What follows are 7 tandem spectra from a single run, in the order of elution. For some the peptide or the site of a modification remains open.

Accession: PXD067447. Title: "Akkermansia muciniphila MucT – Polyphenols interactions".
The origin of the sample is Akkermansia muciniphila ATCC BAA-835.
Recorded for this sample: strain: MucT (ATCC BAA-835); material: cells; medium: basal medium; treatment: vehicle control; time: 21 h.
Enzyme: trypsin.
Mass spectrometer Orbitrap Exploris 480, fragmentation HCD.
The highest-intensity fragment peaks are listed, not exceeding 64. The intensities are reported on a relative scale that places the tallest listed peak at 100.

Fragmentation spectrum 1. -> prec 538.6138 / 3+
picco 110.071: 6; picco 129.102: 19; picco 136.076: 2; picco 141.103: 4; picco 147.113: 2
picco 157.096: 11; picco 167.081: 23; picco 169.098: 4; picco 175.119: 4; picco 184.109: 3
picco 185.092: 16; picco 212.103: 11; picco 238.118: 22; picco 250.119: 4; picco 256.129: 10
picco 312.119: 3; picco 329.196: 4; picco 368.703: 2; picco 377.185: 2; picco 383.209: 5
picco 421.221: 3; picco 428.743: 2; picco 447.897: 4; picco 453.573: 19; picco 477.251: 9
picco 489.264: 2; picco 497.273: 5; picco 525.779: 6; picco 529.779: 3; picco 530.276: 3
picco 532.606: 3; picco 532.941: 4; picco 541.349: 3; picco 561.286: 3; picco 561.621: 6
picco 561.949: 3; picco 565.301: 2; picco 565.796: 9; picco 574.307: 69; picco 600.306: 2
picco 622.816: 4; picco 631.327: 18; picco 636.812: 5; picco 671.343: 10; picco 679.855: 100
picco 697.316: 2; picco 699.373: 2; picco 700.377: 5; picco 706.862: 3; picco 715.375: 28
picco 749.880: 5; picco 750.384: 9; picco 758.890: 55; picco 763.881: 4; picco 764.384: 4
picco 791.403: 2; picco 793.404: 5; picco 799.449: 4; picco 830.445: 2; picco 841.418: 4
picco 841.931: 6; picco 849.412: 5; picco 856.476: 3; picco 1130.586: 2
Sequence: PSAPNPGHSGINRPGR (highly likely)
Bonds covered: 10 of 15; Measured neutral mass: 1612.820 Da
Peak annotations: {"110.071": "imm H", "141.103": "internal AP-CO", "157.096": "a2+", "167.081": "b2-H2O+", "169.098": "internal AP", "175.119": "y1+", "184.109": "internal PN-CO", "185.092": "b2+", "212.103": "internal PN", "238.118": "b3-H2O+", "256.129": "b3+", "329.196": "y3+", "428.743": "y8++", "453.573": "y13+++", "477.251": "y14+++", "497.273": "y9++", "525.779": "y10++", "532.606": "precursor-H2O+++", "532.941": "precursor-NH3+++", "565.301": "y11-H2O++", "565.796": "y11-NH3++", "574.307": "y11++", "622.816": "y12-NH3++", "631.327": "y12++", "671.343": "y13-NH3++", "679.855": "y13++", "706.862": "y14-NH3++", "715.375": "y14++", "749.880": "y15-H2O++", "750.384": "y15-NH3++", "758.890": "y15++", "856.476": "y8+", "1130.586": "y11-NH3+"}

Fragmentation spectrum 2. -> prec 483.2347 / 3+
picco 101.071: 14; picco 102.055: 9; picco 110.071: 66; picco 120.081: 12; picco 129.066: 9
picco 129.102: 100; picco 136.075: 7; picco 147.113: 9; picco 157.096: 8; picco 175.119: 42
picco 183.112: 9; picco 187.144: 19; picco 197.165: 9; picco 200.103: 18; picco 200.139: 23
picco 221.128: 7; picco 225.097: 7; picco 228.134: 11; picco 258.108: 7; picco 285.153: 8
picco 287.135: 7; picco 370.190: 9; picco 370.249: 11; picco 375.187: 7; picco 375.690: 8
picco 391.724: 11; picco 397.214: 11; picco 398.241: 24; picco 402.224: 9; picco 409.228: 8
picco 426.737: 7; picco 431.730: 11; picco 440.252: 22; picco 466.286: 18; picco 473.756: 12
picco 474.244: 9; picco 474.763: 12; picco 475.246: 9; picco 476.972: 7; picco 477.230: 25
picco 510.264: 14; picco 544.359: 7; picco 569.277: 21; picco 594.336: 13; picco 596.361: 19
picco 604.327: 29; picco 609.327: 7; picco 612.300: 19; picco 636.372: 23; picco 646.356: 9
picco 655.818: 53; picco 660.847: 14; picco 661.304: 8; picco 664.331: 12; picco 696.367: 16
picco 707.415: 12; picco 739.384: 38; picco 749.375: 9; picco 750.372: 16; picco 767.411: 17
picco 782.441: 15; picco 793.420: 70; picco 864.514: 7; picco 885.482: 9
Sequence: HSGYAENAC[Propionamide]LRR (less likely)
Measured neutral mass: 1446.682 Da
Peak annotations: {"102.055": "imm E", "110.071": "imm H", "136.075": "imm Y", "175.119": "y1+", "225.097": "b2+", "402.224": "y6++", "477.230": "precursor-H2O+++", "612.300": "y10++", "655.818": "y11++"}

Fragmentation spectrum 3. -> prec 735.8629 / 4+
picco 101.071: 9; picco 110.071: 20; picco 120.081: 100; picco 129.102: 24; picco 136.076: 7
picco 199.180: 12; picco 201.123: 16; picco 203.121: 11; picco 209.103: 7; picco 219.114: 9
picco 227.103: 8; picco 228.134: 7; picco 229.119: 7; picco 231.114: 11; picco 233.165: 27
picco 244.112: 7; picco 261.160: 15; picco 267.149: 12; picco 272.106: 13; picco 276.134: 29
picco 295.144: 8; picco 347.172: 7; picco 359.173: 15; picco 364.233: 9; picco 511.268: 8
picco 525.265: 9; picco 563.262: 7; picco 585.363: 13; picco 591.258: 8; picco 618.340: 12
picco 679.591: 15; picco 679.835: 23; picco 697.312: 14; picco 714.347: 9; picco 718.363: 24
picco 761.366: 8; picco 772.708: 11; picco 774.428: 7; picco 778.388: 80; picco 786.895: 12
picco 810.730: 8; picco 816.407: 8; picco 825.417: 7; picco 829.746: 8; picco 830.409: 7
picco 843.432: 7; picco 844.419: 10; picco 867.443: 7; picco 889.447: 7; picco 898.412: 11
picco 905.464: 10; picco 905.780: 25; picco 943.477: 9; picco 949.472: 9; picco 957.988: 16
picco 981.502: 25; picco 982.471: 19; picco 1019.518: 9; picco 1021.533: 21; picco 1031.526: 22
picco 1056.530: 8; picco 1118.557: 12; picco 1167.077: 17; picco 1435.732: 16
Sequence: GAFFANPC[Propionamide]FTQIHPTCIPVKGDYQSK (highly likely)
Bonds covered: 13 of 25; Taxon: Akkermansia muciniphila; Measured neutral mass: 2939.422 Da
Peak annotations: {"101.071": "a2+", "110.071": "imm H", "120.081": "imm F", "129.102": "y1-H2O+", "136.076": "imm Y", "219.114": "internal AF", "244.112": "internal PC[Propionamide]-CO", "267.149": "internal FF-CO", "272.106": "internal PC[Propionamide]", "276.134": "b3+", "295.144": "internal FF", "511.268": "y9++", "525.265": "y4+", "591.258": "b6-NH3+", "697.312": "y6+", "718.363": "y13++", "761.366": "internal PC[Propionamide]FTQI", "778.388": "y20+++", "786.895": "y14++", "816.407": "y21+++", "825.417": "y7+", "843.432": "y15++", "949.472": "y17-NH3++", "957.988": "y17++", "1021.533": "y9+", "1031.526": "y18++", "1118.557": "y19++", "1167.077": "y20++", "1435.732": "y13+"}

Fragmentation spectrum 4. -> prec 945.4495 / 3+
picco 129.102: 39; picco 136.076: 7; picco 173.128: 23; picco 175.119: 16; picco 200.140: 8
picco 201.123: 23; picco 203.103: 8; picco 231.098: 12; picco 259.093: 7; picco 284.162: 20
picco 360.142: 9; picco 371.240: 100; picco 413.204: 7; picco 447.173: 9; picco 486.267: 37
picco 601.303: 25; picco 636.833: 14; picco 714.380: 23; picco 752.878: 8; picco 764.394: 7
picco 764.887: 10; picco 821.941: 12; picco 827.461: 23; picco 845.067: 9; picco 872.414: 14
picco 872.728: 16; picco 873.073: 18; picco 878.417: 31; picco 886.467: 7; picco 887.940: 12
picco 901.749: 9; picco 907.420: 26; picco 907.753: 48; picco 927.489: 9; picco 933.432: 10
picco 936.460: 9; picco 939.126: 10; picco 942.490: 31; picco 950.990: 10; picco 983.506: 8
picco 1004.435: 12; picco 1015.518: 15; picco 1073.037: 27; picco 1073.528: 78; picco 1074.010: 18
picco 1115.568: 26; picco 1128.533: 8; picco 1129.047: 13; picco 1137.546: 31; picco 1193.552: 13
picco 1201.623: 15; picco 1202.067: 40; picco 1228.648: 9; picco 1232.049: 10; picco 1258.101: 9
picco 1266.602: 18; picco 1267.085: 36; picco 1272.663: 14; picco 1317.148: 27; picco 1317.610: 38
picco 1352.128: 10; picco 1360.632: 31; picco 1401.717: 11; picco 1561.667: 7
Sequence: ISTEEEDEEEKLEAKMDILDDPVR via the M+1 peak (almost certain)
Bonds covered: 21 of 23; Taxon: Akkermansia muciniphila; Measured neutral mass: 2833.327 Da (M+1 peak)
Peak annotations: {"173.128": "a2+", "175.119": "y1+", "200.140": "internal AK", "201.123": "b2+", "203.103": "internal TE-CO", "231.098": "internal TE", "259.093": "internal EE", "284.162": "b3-H2O+", "360.142": "internal TEE", "371.240": "y3+", "413.204": "b4-H2O+", "447.173": "internal STEE", "486.267": "y4+", "601.303": "y5+", "636.833": "y11++", "714.380": "y6+", "821.941": "y14++", "827.461": "y7+", "886.467": "y15++", "907.420": "y23+++", "907.753": "y23+++ iso1", "939.126": "precursor-H2O+++", "942.490": "y8+", "950.990": "y16++", "1015.518": "y17++", "1073.037": "y18++", "1073.528": "y9+", "1128.533": "y19-H2O++", "1129.047": "y19-NH3++", "1137.546": "y19++", "1193.552": "y20-NH3++", "1201.623": "y10+", "1202.067": "y20++", "1232.049": "b21++", "1266.602": "y21++", "1272.663": "y11+", "1352.128": "y23-NH3++", "1360.632": "y23++", "1401.717": "y12+", "1561.667": "b13+"}

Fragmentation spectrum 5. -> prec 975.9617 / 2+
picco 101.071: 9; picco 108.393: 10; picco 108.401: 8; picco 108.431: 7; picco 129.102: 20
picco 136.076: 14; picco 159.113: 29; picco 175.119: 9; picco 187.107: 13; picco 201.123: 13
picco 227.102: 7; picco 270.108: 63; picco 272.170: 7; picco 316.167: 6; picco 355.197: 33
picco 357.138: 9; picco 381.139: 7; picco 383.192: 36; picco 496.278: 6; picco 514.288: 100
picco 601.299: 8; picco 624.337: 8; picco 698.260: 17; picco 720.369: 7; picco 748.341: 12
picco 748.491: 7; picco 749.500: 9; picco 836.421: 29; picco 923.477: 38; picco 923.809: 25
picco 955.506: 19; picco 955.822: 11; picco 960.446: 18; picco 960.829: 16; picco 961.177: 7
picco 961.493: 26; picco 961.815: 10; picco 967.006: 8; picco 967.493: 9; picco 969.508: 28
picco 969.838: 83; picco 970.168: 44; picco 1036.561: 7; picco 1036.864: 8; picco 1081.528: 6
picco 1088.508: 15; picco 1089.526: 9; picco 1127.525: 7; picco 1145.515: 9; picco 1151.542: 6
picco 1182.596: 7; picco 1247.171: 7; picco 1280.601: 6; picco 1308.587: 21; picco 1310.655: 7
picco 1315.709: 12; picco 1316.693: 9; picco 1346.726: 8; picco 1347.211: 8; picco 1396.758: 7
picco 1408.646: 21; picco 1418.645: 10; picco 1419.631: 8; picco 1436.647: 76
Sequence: EVTDRFPDGAGYQPGDIL via the M+1 peak (highly likely)
Bonds covered: 6 of 17; Taxon: Akkermansia muciniphila; Measured neutral mass: 1949.909 Da (M+1 peak)
Peak annotations: {"101.071": "imm Q", "136.076": "imm Y", "201.123": "a2+", "270.108": "internal PDG", "383.192": "internal PGDI", "496.278": "y5-H2O+", "514.288": "y5+", "601.299": "b5+", "624.337": "y6-H2O+", "960.446": "b8+", "1088.508": "b10+", "1127.525": "b11-H2O+", "1145.515": "b11+", "1280.601": "a12+", "1308.587": "b12+", "1408.646": "a13+", "1418.645": "b13-H2O+", "1419.631": "b13-NH3+", "1436.647": "b13+"}

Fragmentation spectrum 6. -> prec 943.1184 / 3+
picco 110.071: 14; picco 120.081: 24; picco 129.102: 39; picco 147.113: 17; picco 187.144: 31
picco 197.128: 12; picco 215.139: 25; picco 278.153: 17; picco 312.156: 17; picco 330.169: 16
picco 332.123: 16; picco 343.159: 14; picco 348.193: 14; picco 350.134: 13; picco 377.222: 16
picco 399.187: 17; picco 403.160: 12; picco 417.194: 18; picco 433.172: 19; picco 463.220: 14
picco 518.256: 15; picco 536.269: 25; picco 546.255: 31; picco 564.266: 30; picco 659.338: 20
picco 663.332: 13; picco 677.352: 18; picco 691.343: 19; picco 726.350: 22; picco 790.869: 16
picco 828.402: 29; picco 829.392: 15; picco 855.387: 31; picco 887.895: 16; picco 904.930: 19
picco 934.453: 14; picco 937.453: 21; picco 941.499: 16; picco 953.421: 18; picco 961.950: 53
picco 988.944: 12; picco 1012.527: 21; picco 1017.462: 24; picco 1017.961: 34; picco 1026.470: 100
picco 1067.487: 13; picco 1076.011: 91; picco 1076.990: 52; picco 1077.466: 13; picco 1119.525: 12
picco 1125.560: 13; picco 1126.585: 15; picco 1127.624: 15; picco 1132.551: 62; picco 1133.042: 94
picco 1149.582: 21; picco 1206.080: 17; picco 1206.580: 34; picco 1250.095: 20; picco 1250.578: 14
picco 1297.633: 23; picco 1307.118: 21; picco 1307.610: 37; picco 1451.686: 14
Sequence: LTDSFLVENVEEGC[Propionamide]AHAIHNAEVMK (less likely) or LTDSFLVENVEEGC[Propionamide]AHALHNAEVMK (less likely)
The sequence fits with Ile and with Leu.
Measured neutral mass: 2826.333 Da
Peak annotations (top candidate): {"110.071": "imm H", "120.081": "imm F", "129.102": "y1-H2O+", "147.113": "y1+", "187.144": "a2+", "197.128": "b2-H2O+", "215.139": "b2+", "278.153": "y2+", "312.156": "b3-H2O+", "330.169": "b3+", "332.123": "internal DSF-H2O", "343.159": "internal VEN", "348.193": "internal SFL", "350.134": "internal DSF", "377.222": "y3+", "399.187": "b4-H2O+", "417.194": "b4+", "463.220": "internal DSFL", "536.269": "a5+", "546.255": "b5-H2O+", "564.266": "b5+", "659.338": "b6-H2O+", "677.352": "b6+", "691.343": "y6+", "726.350": "y13++", "790.869": "y14++", "828.402": "y7+", "855.387": "y15++", "904.930": "y16++", "937.453": "precursor-NH3+++", "941.499": "y8+", "953.421": "y17-NH3++", "961.950": "y17++", "1012.527": "y9+", "1017.462": "y18-H2O++", "1017.961": "y18-NH3++", "1026.470": "y18++", "1067.487": "y19-NH3++", "1076.011": "y19++", "1132.551": "y20++", "1149.582": "y10+", "1206.080": "y21++", "1206.580": "y21++ iso1", "1307.118": "y23++", "1307.610": "y23++ iso1", "1451.686": "y13+"}

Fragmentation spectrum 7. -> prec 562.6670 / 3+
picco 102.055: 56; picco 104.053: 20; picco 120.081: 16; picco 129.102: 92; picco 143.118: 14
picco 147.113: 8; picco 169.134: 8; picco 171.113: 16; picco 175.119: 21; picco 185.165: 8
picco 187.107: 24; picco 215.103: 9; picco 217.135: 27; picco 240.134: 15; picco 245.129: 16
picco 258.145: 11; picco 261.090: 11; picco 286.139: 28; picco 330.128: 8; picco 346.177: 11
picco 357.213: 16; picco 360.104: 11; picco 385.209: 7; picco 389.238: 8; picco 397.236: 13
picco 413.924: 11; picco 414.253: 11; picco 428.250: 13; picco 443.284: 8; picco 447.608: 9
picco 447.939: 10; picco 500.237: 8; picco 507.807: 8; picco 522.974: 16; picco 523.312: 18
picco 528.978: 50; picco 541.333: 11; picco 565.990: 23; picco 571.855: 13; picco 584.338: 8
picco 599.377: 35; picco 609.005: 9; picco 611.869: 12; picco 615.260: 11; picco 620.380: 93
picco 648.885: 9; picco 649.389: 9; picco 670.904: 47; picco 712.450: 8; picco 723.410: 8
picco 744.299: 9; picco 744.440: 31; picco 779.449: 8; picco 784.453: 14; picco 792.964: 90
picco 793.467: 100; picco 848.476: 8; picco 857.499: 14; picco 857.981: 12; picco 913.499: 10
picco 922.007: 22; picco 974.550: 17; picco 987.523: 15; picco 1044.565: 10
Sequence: KIN[Deamidated]NLKDFLPLLEK (more likely than not) or KINN[Deamidated]LKDFLPLLEK (less likely)
The peaks do not settle the modification site.
Taxon: Akkermansia muciniphila; Measured neutral mass: 1684.979 Da
Peak annotations (top candidate): {"102.055": "imm E", "120.081": "imm F", "129.102": "y1-H2O+", "147.113": "y1+", "258.145": "y2-H2O+", "357.213": "b3+", "389.238": "y3+", "584.338": "b5+", "599.377": "y5+", "649.389": "b11++", "712.450": "y6+", "779.449": "y13++", "974.550": "y8+"}